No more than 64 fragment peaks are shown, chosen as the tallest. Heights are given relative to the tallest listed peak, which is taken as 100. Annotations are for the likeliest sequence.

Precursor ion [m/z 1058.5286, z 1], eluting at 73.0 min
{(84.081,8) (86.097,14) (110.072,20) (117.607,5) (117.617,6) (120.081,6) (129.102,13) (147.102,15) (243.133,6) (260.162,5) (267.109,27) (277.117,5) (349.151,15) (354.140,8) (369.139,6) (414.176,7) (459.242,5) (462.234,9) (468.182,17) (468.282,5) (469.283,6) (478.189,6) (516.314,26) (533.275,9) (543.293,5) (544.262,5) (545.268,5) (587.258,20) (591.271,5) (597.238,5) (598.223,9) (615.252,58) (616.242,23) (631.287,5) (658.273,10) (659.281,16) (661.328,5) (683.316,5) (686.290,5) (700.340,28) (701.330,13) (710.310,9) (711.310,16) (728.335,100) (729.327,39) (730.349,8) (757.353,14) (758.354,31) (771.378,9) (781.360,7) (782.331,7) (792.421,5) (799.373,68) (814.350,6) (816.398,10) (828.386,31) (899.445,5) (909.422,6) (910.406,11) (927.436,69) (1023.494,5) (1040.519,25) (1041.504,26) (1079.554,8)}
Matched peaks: y2 +QL (260.16) | y7 (792.42) | b2 +HE (267.11) | b3 +S (354.14) | b4 +N (468.18) | b5 +F (615.25) | b6 +I (728.34) | b7 +A (799.37) | b8 +Q (927.44) | b5-H2O (597.24) | b5-NH3 (598.22) | b6-NH3 (711.31) | b7-H2O (781.36) | b8-H2O (909.42) | b8-NH3 (910.41) | a5 (587.26) | a6 (700.34) | a7 (771.38) | parent-H2O (1040.52) | parent-NH3 (1041.50) | SNF internal (349.15) | SNFI internal (462.23) | imm. L/I (86.10) | imm. H (110.07) | imm. F (120.08)
Best match: HESNFIAQL
How sure: 0.99
Theoretical neutral mass: 1057.5193 Da; Mass error: +2.0 ppm; Intensity explained: 59%; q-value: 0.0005; Protein: Midasin (MDN1, Q9NU22); Neutral mass: 1057.521 Da; Stretches of unproven order: H1-E2

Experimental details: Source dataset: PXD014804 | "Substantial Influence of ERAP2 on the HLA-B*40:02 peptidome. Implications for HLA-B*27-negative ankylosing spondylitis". The sample is from Homo sapiens. Experimental condition: strain: HMy2.C1R transfected with HLA-B*40:02; material: B lymphoblastoid cells; extract: HLA class I-bound peptides (W6/32 immunoaffinity, acid elution). Was there a digestion step? No, the peptides were measured without protease treatment. These are HCD spectra acquired on Q Exactive.